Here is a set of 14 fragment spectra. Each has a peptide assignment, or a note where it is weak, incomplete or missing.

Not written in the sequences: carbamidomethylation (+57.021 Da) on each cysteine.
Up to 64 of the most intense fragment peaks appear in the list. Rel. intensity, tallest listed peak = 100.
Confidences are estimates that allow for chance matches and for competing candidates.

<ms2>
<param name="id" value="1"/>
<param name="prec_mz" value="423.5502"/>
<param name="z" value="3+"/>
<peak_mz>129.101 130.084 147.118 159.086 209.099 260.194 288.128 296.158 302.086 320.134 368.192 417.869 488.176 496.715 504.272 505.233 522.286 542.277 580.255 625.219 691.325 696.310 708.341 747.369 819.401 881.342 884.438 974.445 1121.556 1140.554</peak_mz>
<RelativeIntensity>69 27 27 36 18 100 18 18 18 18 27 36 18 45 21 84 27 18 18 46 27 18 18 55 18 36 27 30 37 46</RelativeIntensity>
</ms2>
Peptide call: KGQAHWEGDIK, probable
Protein match: Peroxiredoxin OsmC (osmC, P0C0L2); Precursor neutral mass: 1267.629 Da
Marked peaks: y2 +IK (260.194), y6 (747.369), y7 +H (884.438), y9 2+ +QA (542.277), y10 +G (1140.554), b5 (522.286), b9 2+ (505.233), y1-NH3 (130.084), b4-NH3 (368.192), b5-H2O (504.272), b6-NH3 (691.325), b7-H2O (819.401), b9-NH3 2+ (496.715), precursor-NH3 3+ (417.869)

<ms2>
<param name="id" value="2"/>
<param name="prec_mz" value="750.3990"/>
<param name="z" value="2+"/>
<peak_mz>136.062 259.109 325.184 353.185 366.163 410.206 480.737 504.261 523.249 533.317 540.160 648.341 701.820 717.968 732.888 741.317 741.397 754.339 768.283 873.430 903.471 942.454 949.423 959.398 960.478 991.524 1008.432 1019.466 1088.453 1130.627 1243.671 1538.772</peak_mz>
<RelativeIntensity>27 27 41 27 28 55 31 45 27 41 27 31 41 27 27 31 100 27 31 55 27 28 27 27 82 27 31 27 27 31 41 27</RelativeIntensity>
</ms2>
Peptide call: QQLGLSPQDSLGTR, probable
Protein match: Penicillin-binding protein activator LpoB (lpoB, P0AB39); Precursor neutral mass: 1498.783 Da
Marked peaks: y6 (648.341), y8 +PQ (873.430), y9 +S (960.478), y9 2+ (480.737), y12 +LGL (1243.671), y9-H2O (942.454), b3-NH3 (353.185), b4-NH3 (410.206), precursor-H2O 2+ (741.397)

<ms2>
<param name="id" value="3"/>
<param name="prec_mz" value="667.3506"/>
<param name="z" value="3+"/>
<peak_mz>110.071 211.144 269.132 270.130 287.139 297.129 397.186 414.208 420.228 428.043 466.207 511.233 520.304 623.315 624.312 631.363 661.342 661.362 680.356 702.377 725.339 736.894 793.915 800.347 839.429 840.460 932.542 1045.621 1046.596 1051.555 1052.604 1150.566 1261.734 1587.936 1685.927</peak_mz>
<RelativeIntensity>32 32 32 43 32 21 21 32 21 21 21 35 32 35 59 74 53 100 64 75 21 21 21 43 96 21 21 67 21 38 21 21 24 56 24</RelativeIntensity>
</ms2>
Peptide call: QWVNLPLVLHGASGLS(+79.97)TK, unlikely; alternatively QWVNLPLVLHGASGLST(+79.97)K, unlikely; alternatively QWVNLPLVLHGAS(+79.97)GLSTK, unlikely
The site of the modification is ambiguous.
Protein match: D-tagatose-1,6-bisphosphate aldolase subunit GatY (gatY, Q8X4R2); Precursor neutral mass: 1999.030 Da
Marked peaks (best match): y8 (800.347), y13 2+ (680.356), y15 2+ +NL (793.915), y16 +V (1685.927), b3 +QWV (414.208), b14 2+ (736.894), y8-H3PO4 (702.377), y9-H3PO4 (839.429), y9-H3PO4 2+ (420.228), y12-NH3 2+ (623.315), y13-H3PO4 (1261.734), y13-H3PO4 2+ (631.363), y16-H3PO4 (1587.936), b2-H2O (297.129), b3-NH3 (397.186), b4-NH3 (511.233), b5-NH3 (624.312), b8-H2O (932.542), b9-H2O (1045.621), b9-NH3 (1046.596), precursor-H2O 3+ (661.342), int LP (211.144), immonium H (110.071)

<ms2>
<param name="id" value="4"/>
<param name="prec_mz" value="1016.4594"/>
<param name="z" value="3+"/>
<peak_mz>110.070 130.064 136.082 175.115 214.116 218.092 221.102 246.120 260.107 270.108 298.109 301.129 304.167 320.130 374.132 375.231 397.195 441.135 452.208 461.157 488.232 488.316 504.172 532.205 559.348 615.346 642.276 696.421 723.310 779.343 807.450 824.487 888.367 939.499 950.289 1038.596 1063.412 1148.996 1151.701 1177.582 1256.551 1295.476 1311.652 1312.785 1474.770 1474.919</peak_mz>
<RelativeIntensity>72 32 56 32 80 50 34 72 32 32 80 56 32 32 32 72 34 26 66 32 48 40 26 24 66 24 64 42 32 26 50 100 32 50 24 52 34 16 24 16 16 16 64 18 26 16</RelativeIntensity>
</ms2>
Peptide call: (-17.03)-QWVNMQDDYHCIYCIVDQHAITVR, probable
Protein match: Tryptophan--tRNA ligase (trpS, P67589); Precursor neutral mass: 3046.356 Da
Marked peaks: y3 +TVR (375.231), y4 +I (488.316), y5 +A (559.348), y6 +H (696.421), y7 +Q (824.487), y8 +D (939.499), y12 (1474.770), b5 (642.276), y7-NH3 (807.450), immonium H (110.070)

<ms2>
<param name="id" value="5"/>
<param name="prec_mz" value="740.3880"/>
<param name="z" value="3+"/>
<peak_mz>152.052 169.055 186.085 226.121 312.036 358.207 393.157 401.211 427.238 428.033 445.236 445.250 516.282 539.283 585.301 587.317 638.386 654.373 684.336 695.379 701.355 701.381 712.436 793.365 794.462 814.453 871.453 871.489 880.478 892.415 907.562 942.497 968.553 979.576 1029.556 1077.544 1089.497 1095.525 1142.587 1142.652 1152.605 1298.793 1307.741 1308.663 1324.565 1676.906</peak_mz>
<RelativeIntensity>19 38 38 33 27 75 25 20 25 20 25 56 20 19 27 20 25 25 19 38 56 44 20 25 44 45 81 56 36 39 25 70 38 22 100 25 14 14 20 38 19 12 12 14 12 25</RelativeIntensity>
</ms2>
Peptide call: GQPS(+79.97)KPFVGVLSAGINAASPNK, probable
Protein match: Maltose/maltodextrin-binding periplasmic protein (malE, P0AEY0); Precursor neutral mass: 2218.142 Da
Marked peaks: y3 +PNK (358.207), y4 +S (445.236), y5 +A (516.282), y6 +A (587.317), y7 +N (701.355), y8 +I (814.453), y9 +G (871.453), y10 +A (942.497), b2 +GQ (186.085), y4-H2O (427.238), y7-NH3 (684.336), y20-H3PO4 2+ (968.553), b9-H3PO4 (880.478), b18-H3PO4 (1676.906)

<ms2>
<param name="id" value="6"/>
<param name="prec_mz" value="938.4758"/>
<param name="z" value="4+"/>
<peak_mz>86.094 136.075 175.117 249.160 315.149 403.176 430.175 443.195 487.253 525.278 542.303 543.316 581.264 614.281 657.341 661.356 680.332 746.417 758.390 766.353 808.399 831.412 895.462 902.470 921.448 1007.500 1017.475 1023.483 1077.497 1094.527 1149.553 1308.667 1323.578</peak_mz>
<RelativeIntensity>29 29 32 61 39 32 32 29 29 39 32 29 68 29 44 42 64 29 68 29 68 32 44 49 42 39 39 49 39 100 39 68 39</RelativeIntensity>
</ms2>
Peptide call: YLLDGVIALVDAVHADEQMNQFTIAQSQVGYADR, possible
Precursor neutral mass: 3749.874 Da
Marked peaks: y1 +R (175.117), y5 (581.264), y6 +V (680.332), y7 +Q (808.399), y9 +QS (1023.483), y10 +A (1094.527), y12 +TI (1308.667), b6 (661.356), y10-NH3 (1077.497), b4-H2O (487.253), a2 (249.160), immonium L/I (86.094), immonium Y (136.075)

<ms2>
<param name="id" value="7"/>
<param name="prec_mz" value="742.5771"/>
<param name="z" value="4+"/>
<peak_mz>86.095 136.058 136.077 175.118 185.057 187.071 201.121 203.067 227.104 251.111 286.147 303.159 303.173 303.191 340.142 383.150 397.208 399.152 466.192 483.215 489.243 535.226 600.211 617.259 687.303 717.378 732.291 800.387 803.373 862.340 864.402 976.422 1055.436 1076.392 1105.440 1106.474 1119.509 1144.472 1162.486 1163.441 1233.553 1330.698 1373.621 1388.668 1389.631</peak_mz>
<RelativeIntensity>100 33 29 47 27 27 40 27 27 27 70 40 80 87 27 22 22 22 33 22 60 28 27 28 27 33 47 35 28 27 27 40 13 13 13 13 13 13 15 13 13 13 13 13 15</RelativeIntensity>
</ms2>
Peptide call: DSGQNDLIDEDTRDMLEGVM(+15.99)DIADQR, likely; alternatively DSGQNDLIDEDTRDM(+15.99)LEGVMDIADQR, unlikely
The site of the modification is ambiguous.
Protein match: Magnesium and cobalt efflux protein CorC (corC, P0AE80); Precursor neutral mass: 2966.279 Da
Marked peaks (best match): y1 +R (175.118), y2 +Q (303.173), y4 +AD (489.243), y7 +M(+15.99)DI (864.402), y19 2+ (1119.509), y21 2+ +DL (1233.553), b2 +DS (203.067), y2-NH3 (286.147), y7-CH4SO (800.387), b2-H2O (185.057), immonium L/I (86.095)

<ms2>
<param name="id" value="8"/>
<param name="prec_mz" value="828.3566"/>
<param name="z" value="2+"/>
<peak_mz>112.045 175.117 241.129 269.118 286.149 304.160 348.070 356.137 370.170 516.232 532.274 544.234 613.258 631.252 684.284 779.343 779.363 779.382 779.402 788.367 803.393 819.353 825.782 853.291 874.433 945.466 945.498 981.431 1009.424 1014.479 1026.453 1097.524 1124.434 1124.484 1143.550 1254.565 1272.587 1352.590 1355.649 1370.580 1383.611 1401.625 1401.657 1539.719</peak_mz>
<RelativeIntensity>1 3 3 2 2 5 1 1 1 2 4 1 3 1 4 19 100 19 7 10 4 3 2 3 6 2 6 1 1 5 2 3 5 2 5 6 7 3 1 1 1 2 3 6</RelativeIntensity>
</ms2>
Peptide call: REEES(+79.97)AAAAEVEER, confident
Protein match: DNA-binding protein H-NS (hns, P0ACG0); Precursor neutral mass: 1654.699 Da
Marked peaks: y1 +R (175.117), y2 +E (304.160), y4 +VE (532.274), y7 +AAE (803.393), y8 +A (874.433), y9 +A (945.466), b2 +RE (286.149), b4 +EE (544.234), b10 (1124.434), y10-H3PO4 (1014.479), y11-H3PO4 (1143.550), y12-H3PO4 (1272.587), y13-H3PO4 (1401.625), b5-H3PO4 (613.258), b6-H3PO4 (684.284), b10-H3PO4 (1026.453), b12-H3PO4 (1254.565), b13-H3PO4 (1383.611), precursor-H3PO4 2+ (779.363), precursor-H2O 2+ (819.353)

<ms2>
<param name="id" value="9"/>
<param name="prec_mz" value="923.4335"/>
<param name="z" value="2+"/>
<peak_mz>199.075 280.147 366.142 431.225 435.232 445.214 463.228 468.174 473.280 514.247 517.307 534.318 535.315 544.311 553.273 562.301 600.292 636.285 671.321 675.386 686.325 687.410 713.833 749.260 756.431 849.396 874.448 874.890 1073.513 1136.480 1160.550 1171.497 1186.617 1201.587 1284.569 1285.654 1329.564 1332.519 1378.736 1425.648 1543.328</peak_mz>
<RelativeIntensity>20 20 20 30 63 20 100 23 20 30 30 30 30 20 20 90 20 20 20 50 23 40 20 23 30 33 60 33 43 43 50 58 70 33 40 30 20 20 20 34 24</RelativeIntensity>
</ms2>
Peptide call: (-17.03)-QLTHVLSDDS(+79.97)VAEQLK, probable
Protein match: Multiphosphoryl transfer protein (fruB, P69812); Precursor neutral mass: 1844.852 Da
Marked peaks: y4 (517.307), y6 +VA (687.410), y10 (1171.497), y11 +L (1284.569), b4 (463.228), b5 +V (562.301), b6 +L (675.386), b12 (1329.564), y7-H3PO4 (756.431), y10-H3PO4 (1073.513), y11-H3PO4 (1186.617), y12-H3PO4 (1285.654), b4-H2O (445.214), b11-H3PO4 (1160.550), precursor-H3PO4 2+ (874.448)

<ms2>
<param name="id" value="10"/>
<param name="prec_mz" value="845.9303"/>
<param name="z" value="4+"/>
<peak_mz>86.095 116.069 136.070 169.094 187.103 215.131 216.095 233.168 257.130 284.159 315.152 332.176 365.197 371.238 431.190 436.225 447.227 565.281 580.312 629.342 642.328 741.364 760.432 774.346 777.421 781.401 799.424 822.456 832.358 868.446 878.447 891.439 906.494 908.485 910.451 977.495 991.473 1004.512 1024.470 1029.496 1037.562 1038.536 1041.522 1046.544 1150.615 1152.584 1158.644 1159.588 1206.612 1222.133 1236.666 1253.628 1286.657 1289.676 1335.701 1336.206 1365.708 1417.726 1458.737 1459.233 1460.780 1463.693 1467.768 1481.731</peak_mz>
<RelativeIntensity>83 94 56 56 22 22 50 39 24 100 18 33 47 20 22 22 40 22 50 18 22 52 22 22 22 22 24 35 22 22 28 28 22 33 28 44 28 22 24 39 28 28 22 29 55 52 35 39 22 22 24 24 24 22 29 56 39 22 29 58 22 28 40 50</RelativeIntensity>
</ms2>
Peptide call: TNIESLHLELSEDVLAEIEAVHQVYTYPAP, probable
Protein match: Protein tas (tas, P0A9T4); Precursor neutral mass: 3379.692 Da
Marked peaks: y1 +P (116.069), y3 +PA (284.159), y4 +Y (447.227), b2 +TN (216.095), b8 (908.485), b10 +EL (1150.615), b13 +SED (1481.731), b13 2+ (741.364), b22 2+ (1222.133), b24 2+ +QV (1335.701), b26 2+ +YT (1467.768), b13-H2O (1463.693), b26-H2O 2+ (1458.737), b26-NH3 2+ (1459.233), int VHQ (365.197), immonium L/I (86.095), b24 2+ 13C (1336.206)

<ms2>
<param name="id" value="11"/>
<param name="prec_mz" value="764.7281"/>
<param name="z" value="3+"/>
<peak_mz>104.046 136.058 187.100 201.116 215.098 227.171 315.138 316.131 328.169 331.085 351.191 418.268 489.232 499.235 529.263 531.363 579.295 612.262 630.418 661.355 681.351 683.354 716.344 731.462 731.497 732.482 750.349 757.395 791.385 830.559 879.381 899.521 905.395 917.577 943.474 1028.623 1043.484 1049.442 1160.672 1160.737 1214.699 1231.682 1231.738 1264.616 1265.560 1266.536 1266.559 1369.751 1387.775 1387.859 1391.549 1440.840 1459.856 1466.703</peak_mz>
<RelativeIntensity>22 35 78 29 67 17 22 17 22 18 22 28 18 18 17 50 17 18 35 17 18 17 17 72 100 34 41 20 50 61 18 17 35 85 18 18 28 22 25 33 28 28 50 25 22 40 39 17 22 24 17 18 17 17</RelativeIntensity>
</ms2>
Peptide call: DVMGSWSAAGVADQSVTVLTGIK, probable
Protein match: Periplasmic beta-glucosidase (bglX, P33363); Precursor neutral mass: 2291.162 Da
Marked peaks: y4 (418.268), y6 +VL (630.418), y7 +T (731.462), y9 +SV (917.577), y11 +DQ (1160.672), y12 +A (1231.682), y14 +GV (1387.775), b9 (905.395), y14-H2O (1369.751)

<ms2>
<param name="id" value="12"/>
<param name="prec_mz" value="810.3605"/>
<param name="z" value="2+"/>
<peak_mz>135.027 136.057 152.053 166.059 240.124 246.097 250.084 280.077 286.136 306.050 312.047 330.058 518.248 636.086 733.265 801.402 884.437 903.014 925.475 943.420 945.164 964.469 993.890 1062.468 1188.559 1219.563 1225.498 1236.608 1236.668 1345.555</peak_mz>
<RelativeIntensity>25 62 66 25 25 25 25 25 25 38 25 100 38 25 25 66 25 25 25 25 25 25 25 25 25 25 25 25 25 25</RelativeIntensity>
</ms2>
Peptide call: DAVNGTIS(+79.97)YTNEAGK, likely
Precursor neutral mass: 1618.706 Da
Marked peaks: y5 (518.248), y9 (1062.468), b3 +DAV (286.136), b12 (1345.555), y9-H3PO4 (964.469), y12-H3PO4 (1236.608)

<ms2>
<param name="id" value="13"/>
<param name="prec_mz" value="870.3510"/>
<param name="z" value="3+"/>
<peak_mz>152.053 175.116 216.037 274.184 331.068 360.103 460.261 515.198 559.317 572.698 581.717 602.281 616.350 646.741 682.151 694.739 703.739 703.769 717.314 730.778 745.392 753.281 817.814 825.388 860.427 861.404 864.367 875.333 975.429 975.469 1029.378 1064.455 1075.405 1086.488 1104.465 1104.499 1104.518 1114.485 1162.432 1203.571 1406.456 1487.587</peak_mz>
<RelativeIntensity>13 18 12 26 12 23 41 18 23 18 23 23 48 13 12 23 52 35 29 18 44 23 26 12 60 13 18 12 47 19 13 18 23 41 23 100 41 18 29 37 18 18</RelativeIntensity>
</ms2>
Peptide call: SKRDDDSY(+79.97)DEDVEDDEGVGEVR, likely; alternatively SKRDDDS(+79.97)YDEDVEDDEGVGEVR, unlikely
The site of the modification is ambiguous.
Protein match: Cell division protein ZipA (zipA, Q8X492); Precursor neutral mass: 2608.031 Da
Marked peaks (best match): y1 +R (175.116), y2 +V (274.184), y5 +VGE (559.317), y6 +G (616.350), y7 +E (745.392), y8 +D (860.427), y9 +D (975.429), y10 +E (1104.465), y11 +V (1203.571), b5 (602.281), b6 +D (717.314), b9 2+ +SY(+79.97)D (581.717), b11 +ED (1406.456), b11 2+ (703.739), b12 2+ +V (753.281), b18 2+ (1075.405), y10-H2O (1086.488), b8-H2O (1029.378), b8-H2O 2+ (515.198), b9-H2O 2+ (572.698), b11-H2O 2+ (694.739), int SY(+79.97) (331.068), int DED (360.103)

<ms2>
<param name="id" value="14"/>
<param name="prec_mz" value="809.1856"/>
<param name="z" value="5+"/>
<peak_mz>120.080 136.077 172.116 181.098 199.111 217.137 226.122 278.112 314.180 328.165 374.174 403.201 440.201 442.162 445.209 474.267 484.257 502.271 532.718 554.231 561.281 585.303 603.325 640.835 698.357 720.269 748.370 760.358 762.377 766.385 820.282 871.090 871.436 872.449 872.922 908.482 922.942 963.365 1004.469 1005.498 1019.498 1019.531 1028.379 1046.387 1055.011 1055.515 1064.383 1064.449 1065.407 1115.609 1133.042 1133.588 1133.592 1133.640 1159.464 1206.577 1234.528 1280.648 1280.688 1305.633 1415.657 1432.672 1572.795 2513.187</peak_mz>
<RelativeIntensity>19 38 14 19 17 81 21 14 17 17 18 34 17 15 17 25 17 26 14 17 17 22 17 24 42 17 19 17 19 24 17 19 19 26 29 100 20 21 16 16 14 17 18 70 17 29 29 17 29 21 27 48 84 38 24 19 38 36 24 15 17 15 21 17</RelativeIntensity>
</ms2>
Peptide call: MIEACDENTIGVVPTFGVTYTGNYEFPQPLHDALDK, confident
Precursor neutral mass: 4040.892 Da
Marked peaks: y5 (561.281), y6 +H (698.357), y8 +PL (908.482), y10 +PQ (1133.592), y11 +F (1280.648), y11 2+ (640.835), y13 +YE (1572.795), y16 2+ +TGN (922.942), y17 2+ +Y (1004.469), y18 2+ +T (1055.011), y20 2+ +GV (1133.042), y21 2+ +F (1206.577), y22 +T (2513.187), y23 2+ +P (1305.633), y34 5+ (760.358), b3 +MIE (374.174), b4 +A (445.209), b6 +CD (720.269), b8 +EN (963.365), b9 +T (1064.383), b11 +IG (1234.528), b13 +VV (1432.672), y9-NH3 (1019.531), b9-H2O (1046.387), b10-H2O (1159.464), a2 (217.137), int NY (278.112), immonium F (120.080), immonium Y (136.077), y18 2+ 13C (1055.515)

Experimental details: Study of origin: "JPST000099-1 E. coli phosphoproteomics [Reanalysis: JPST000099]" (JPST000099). Organism: Escherichia coli. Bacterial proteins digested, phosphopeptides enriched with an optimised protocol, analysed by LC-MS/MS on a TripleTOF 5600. The proteins underwent trypsin digestion. The instrument was TripleTOF 5600.